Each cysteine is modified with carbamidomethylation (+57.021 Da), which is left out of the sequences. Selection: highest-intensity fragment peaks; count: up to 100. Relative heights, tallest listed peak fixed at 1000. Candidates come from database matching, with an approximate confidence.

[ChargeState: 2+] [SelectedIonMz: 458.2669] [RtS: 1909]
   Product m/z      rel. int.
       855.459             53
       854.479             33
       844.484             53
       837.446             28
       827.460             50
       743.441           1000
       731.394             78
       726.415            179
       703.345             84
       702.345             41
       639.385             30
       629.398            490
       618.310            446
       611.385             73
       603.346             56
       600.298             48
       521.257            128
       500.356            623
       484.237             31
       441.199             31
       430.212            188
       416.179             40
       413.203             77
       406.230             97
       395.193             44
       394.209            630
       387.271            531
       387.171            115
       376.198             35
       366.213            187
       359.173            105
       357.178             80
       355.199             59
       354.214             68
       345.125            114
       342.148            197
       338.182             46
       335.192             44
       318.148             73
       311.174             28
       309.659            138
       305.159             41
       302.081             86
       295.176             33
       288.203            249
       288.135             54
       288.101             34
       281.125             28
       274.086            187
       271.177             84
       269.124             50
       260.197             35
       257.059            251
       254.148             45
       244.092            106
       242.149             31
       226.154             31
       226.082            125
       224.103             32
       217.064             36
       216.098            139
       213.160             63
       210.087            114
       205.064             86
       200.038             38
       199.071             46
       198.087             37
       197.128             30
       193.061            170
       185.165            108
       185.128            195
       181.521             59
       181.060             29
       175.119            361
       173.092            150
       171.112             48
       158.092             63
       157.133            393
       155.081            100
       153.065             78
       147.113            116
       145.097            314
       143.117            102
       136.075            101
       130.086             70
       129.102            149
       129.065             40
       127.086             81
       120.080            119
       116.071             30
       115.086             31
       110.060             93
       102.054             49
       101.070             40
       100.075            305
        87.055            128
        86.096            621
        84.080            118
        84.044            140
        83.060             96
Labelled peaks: 175.119 (y1 +R), 288.203 (y2 +I), 387.271 (y3 +V), 500.356 (y4 +L), 629.398 (y5 +E), 743.441 (y6 +N), 844.484 (y7 +T), 173.092 (b2 +AT), 416.179 (b4 +NE), 158.092 (y1-NH3), 271.177 (y2-NH3), 611.385 (y5-H2O), 726.415 (y6-NH3), 827.460 (y7-NH3), 155.081 (b2-H2O), 269.124 (b3-H2O), 145.097 (a2), 357.178 (internal NEL), 84.044 (immonium E-H2O), 86.096 (immonium L/I), 87.055 (immonium N), 102.054 (immonium E)
Putative IDs:
1. ATNELVIR: uncertain, 50%
2. ATNELVLR: uncertain, 50%
Mass alone cannot separate the I and L versions.
Precursor neutral mass: 914.519 Da

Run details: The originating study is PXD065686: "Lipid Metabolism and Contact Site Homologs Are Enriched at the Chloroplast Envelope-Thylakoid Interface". In terms of species, the sample is from Lathyrus oleraceus. Recorded for this sample: material: chloroplast membrane fraction; extract: sucrose gradient membrane fraction, in-gel tryptic digest. The proteins had been digested by trypsin. Spectra were acquired on Orbitrap Eclipse.